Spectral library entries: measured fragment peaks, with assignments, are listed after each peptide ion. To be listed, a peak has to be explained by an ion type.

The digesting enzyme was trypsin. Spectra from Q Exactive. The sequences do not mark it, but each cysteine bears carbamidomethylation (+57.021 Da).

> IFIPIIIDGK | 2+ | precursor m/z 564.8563
120.0782	61	imm. F
129.1022	14	y1-H2O
130.0864	4	y1-NH3
147.1130	6	y1
183.1496	34	int. IP-CO
199.1806	6	int. II-CO
204.1349	18	y2
211.1444	53	int. IP
227.1751	6	int. II
233.1654	100	a2
261.1595	62	b2
319.1620	19	y3
324.2273	33	int. IPI
432.2459	14	y4
437.3143	6	int. IPII
545.3322	23	y5
552.3414	5	int. PIIID
755.4644	40	y7
Match confidence: near certain